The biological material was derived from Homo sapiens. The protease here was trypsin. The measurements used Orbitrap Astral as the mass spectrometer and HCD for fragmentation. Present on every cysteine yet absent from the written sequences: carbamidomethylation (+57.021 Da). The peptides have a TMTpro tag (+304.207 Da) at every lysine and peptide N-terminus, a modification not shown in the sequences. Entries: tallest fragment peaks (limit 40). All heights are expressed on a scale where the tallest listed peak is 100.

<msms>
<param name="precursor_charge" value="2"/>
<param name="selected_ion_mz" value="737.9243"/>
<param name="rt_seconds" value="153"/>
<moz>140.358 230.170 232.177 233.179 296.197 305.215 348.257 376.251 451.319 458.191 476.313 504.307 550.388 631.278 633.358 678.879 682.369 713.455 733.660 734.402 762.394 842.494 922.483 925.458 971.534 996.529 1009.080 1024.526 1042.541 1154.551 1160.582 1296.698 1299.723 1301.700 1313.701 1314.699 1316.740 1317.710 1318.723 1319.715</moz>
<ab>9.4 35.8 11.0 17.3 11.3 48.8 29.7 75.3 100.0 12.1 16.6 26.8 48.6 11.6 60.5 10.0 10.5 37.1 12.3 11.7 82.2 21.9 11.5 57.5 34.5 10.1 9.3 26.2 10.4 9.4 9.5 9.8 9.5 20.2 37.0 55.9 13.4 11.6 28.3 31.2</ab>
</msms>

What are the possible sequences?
{"AQEEYVK": "99%"}

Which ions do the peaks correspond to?
y1 = 451.32, b4 = 762.39, b1 = 376.25, b5 = 925.46, whole tag = 305.22, y2 = 550.39, y3 = 713.46, y5 = 971.53, a1 = 348.26, b2 = 504.31, b6 = 1024.53, y4 = 842.49, a2 = 476.31, a4 = 734.40, a6 = 996.53

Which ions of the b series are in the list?
b1, b2, b4, b5 and b6.